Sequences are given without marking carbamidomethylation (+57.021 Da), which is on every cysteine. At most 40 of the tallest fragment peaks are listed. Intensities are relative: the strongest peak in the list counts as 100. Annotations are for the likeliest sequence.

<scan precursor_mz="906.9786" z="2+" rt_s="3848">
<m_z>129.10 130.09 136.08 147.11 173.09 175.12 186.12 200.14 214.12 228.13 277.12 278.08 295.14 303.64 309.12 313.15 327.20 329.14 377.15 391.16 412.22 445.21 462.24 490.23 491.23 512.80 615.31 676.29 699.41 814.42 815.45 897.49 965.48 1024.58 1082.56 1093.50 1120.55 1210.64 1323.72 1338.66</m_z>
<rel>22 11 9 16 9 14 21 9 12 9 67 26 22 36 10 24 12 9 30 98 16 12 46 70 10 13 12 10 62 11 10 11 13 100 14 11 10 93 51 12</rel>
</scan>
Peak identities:
  129.10 y1-H2O
  130.09 y1-NH3
  147.11 y1
  186.12 internal NV-CO
  214.12 internal NV
  277.12 b2
  278.08 internal M(diox)N
  327.20 internal NVI
  377.15 internal M(diox)NV
  391.16 b3
  462.24 a4
  490.23 b4
  699.41 y6
  1024.58 y9
  1210.64 y11
  1323.72 y12
Proposed sequence: IM(diox)NVIGEPIDERGPIK
Confidence in the match: low

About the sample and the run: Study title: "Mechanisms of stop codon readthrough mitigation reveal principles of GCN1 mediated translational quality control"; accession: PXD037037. The study covers Caenorhabditis elegans and Homo sapiens. Digestion: trypsin. Acquisition: HCD on Q Exactive HF.